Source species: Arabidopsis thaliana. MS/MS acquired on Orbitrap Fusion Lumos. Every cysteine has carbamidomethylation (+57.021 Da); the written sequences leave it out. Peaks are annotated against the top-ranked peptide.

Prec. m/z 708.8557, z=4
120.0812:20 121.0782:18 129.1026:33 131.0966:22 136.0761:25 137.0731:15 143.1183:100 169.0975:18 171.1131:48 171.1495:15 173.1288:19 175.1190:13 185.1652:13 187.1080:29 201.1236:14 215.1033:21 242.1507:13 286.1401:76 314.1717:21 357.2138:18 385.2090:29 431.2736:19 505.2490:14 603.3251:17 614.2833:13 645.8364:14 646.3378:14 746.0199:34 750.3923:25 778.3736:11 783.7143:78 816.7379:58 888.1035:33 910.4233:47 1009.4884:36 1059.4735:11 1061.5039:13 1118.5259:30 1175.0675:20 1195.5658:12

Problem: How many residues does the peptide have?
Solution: It contains 25 residues.

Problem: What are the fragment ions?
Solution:
  120.08 immonium F
  143.12 a2
  169.10 internal-PA
  171.11 b2
  175.12 y1
  187.11 internal-DV-28
  215.10 internal-DV
  286.14 b3
  314.17 internal-DVV
  357.21 a4
  385.21 b4
  431.27 y3
  505.25 y8(2+)
  603.33 y5
  645.84 y11(2+)
  646.34 y11(2+) isotope
  746.02 y19(3+)
  750.39 y6
  783.71 y20(3+)
  816.74 y21(3+)
  888.10 y23(3+)
  910.42 y7
  1009.49 y8
  1061.50 y18(2+)
  1118.53 y19(2+)
  1175.07 y20(2+)

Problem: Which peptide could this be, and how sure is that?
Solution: GIDVVLNDESNRETPAIVCFGDKQR 99%